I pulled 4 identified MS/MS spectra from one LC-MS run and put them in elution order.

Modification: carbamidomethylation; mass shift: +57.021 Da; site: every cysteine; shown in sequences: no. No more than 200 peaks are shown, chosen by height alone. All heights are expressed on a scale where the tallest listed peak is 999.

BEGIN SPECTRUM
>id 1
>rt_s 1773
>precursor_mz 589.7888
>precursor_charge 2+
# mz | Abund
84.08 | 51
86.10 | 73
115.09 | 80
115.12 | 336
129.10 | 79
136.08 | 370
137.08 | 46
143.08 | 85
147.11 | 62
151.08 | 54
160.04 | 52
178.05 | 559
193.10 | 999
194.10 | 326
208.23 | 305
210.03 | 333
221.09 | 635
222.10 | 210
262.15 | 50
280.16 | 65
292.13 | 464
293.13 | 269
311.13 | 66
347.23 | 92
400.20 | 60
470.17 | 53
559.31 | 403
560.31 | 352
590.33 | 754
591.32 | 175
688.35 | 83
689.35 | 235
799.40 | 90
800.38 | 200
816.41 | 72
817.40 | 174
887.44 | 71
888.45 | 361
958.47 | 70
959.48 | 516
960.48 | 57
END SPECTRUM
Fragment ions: y1 +K (147.11); y3 +SL (347.23); y5 +PD (559.31); y6 +E (688.35); y7 +Q (816.41); y9 +AA (958.47); b2 +GY (221.09); b3 +A (292.13); y1-18 (129.10); a2 (193.10); internal-AA-28 (115.09); internal-AA (143.08); K-17 immonium (84.08); L/I immonium (86.10); Y immonium (136.08); Y immonium M+1 (137.08); a2 M+1 (194.10); b2 M+1 (222.10)
Best hit: GYAAQEPDSLK
Confidence: confident
Precursor mass error: +1.3 ppm; Protein match: ABC transporter substrate-binding protein (RAM_12015, A0A9R0NUI9)

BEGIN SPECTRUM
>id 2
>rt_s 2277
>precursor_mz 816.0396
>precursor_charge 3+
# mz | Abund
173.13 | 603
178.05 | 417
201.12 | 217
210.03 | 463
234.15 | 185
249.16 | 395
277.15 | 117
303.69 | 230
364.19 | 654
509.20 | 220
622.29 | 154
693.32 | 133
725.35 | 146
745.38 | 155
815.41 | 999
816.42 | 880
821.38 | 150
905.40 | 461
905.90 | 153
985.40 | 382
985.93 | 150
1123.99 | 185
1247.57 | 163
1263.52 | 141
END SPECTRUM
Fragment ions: y2 +SK (234.15); y4 +CD (509.20); y5 +L (622.29); y6 +A (693.32); y7 +Q (821.38); y16^2+ (905.40); b2 +SI (201.12); b3 +Y (364.19); a2 (173.13); internal-IY-28 (249.16); internal-IY (277.15); y16^2+ M+1 (905.90)
Best hit: SIYICPDKGGEQNYQALCDSK
Confidence: fairly confident
Precursor mass error: +1.2 ppm; Protein match: Dipeptide/oligopeptide ABC transporter periplasmic protein (RAM_41245, A0A9R0P5V1)

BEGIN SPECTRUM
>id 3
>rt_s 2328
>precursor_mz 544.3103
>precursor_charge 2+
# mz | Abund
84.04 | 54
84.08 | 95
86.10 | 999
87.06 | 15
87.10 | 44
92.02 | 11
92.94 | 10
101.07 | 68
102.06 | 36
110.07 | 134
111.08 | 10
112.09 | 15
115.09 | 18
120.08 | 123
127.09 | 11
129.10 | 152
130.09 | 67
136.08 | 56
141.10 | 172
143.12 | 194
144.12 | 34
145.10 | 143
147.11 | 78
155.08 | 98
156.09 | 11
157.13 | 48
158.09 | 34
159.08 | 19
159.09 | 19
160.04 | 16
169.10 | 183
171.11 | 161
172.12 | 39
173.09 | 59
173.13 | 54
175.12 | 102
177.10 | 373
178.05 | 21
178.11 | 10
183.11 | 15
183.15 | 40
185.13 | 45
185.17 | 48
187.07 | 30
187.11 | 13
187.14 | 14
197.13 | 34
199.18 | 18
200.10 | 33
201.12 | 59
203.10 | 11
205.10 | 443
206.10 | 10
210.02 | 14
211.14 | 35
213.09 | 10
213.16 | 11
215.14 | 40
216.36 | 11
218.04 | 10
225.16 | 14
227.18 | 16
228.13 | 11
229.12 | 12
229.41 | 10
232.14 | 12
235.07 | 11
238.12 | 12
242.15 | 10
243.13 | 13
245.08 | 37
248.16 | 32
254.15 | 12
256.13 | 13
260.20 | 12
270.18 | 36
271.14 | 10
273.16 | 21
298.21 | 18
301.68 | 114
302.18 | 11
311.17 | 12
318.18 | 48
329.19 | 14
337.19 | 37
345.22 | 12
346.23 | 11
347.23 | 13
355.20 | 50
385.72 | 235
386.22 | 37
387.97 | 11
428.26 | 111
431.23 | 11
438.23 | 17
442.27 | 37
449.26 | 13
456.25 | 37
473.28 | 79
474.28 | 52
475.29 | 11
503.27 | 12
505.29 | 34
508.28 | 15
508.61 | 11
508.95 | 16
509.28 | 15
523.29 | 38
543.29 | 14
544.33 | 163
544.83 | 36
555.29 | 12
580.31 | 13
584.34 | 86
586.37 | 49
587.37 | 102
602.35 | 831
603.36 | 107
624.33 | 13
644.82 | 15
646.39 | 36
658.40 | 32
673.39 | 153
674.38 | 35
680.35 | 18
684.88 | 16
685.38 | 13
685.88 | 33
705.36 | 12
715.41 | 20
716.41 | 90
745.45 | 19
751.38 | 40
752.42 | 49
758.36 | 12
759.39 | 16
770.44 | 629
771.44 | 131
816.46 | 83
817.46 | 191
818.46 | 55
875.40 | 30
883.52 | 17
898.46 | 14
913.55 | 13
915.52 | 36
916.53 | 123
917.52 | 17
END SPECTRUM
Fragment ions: y1 +K (147.11); y2 +T (248.16); y3 +V (347.23); y6 +PGT (602.35); y6^2+ (301.68); y7 +A (673.39); y8 +P (770.44); y8^2+ (385.72); y9 +L (883.52); y9^2+ (442.27); b2 +GF (205.10); b3 +L (318.18); y1-18 (129.10); y1-17 (130.09); y6-18 (584.34); a2 (177.10); internal-PG-28 (127.09); internal-PA-28 (141.10); internal-PG (155.08); internal-GT (159.08); internal-PA (169.10); internal-TV-28 (173.13); internal-TV-18 (183.11); internal-LP-28 (183.15); internal-TV (201.12); internal-LP (211.14); internal-PGT-18 (238.12); internal-PGT (256.13); internal-PGTV (355.20); internal-PGTVT (456.25); internal-PAPGTV (523.29); K-17 immonium (84.08); L/I immonium (86.10); F immonium (120.08); L/I immonium M+1 (87.10); internal-PG M+1 (156.09); a2 M+1 (178.11); b2 M+1 (206.10); y6^2+ M+1 (302.18); y8^2+ M+1 (386.22); y6 M+1 (603.36); y8 M+1 (771.44)
Best hit: GFLPAPGTVTK
Confidence: confident
Precursor mass error: -1.2 ppm; Protein match: Biotin-dependent acyl-coenzyme A carboxylase alpha3 subunit (RAM_04760, A0A9R0U6B7)
Probably co-isolated: AVVTEIGAGLR [z=2] - b2 (171.11); y1 (175.12); b3 (270.18); y3 (345.22); y5 (473.28); y6 (586.37); y7 (715.41); y8 (816.46)

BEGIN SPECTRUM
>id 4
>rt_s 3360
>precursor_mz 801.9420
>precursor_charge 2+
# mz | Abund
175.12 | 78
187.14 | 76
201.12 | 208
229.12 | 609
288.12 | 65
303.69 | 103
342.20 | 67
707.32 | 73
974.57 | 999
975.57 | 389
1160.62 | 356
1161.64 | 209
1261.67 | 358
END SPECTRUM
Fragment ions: y1 +R (175.12); y8 (974.57); y10 +GE (1160.62); y11 +T (1261.67); b2 +VE (229.12); b3 +L (342.20); a2 (201.12); internal-TGE (288.12); y8 M+1 (975.57)
Best hit: VELTGEPTFLDLLR
Confidence: fairly confident
Precursor mass error: +1.9 ppm; Protein match: Condensation domain-containing protein involved in non-ribosomal peptide synthesis (RAM_31965, A0A9R0P1Z3)

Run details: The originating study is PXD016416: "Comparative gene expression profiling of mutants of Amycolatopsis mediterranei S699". Sampled organism(s): Amycolatopsis mediterranei S699. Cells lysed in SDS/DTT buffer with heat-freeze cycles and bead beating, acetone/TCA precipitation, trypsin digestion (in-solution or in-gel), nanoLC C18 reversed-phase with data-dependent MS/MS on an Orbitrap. The sample: material: cells. enzyme=trypsin. The spectra were recorded on Q Exactive.